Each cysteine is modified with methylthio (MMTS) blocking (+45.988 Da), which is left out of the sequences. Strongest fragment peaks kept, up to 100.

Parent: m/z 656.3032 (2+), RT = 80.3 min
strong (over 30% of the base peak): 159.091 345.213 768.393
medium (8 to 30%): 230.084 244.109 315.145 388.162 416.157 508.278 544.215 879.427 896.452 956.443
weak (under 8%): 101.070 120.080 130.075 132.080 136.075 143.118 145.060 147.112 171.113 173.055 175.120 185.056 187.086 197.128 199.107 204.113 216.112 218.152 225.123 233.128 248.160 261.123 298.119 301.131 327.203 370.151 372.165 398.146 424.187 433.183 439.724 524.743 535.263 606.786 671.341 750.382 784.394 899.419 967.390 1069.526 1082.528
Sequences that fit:
  DGGWQPYYPTK (prob. 0.99)
Modifications: none | Formula: C62H82N14O18 | Explained intensity: 83% | Backbone bonds with an ion: 9 of 10 | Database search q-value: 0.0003 | Observed mass: 1310.592 Da | Residues the ladder does not order: D1-G2
Assignments: 147.112 y1, 248.160 y2, 345.213 y3, 508.278 y4, 671.341 y5, 768.393 y6, 896.452 y7, 1082.528 y8, 173.055 b2, 416.157 b4, 544.215 b5, 967.390 b8, 327.203 y3-H2O, 750.382 y6-H2O, 879.427 y7-NH3, 439.724 y7-H2O(2+), 398.146 b4-H2O, 145.060 a2, 388.162 a4, 171.113 int PT-CO, 199.107 int PT, 216.112 int GW-CO, 233.128 int PY-CO, 244.109 int GW, 261.123 int PY, 301.131 int GGW, 315.145 int WQ, 372.165 int GWQ, 424.187 int PYY, 101.070 Imm-Q, 136.075 Imm-Y, 159.091 Imm-W

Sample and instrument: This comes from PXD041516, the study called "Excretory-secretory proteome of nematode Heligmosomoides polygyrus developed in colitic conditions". Origin (species): Heligmosomoides polygyrus bakeri. Sample details: material: excretory-secretory products; time: L4 stage (6 days post infection). The proteins had been digested by trypsin. Instrument of acquisition: LTQ Orbitrap Elite.